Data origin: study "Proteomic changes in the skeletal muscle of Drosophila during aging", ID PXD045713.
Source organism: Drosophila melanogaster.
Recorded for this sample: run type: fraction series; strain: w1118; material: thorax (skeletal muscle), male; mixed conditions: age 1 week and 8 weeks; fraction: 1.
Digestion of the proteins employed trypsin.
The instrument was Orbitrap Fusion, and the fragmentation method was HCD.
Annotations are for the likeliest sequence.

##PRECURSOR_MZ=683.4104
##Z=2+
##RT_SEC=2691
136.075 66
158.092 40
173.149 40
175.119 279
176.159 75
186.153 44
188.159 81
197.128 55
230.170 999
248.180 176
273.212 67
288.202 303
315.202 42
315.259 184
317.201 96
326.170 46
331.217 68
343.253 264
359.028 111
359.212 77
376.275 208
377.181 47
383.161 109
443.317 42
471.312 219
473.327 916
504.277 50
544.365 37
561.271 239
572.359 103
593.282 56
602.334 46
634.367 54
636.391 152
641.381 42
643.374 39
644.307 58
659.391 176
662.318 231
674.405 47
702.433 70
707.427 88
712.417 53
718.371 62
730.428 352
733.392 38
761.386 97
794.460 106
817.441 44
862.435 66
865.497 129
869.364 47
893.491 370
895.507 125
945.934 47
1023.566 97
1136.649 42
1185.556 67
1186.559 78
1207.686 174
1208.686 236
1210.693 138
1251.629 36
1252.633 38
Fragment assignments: {"136.075": "Imm-Y", "230.170": "whole tag", "315.259": "a1+", "343.253": "b1+", "376.275": "y1+", "443.317": "a2+", "471.312": "b2+", "473.327": "y2+", "544.365": "a3+", "572.359": "b3+", "636.391": "y3+", "641.381": "b4-H2O+", "659.391": "b4+", "674.405": "p-H2O++", "702.433": "a5+", "707.427": "y4+", "712.417": "b5-H2O+", "730.428": "b5+", "794.460": "y5+", "865.497": "a6+", "893.491": "b6+", "895.507": "y6+", "1023.566": "y7+"}
Shortlist:
#1 [+229.1629]-LQTSAYPK[+229.1629] (99%)
Calculated mass: 1364.8069 Da | Precursor mass error: -0.5 ppm | From protein: Apolipoprotein lipid transfer particle (Apoltp, Q7KTG2) | Position in protein: 1283-1290 | Organism: Drosophila melanogaster | Order taken from the database: none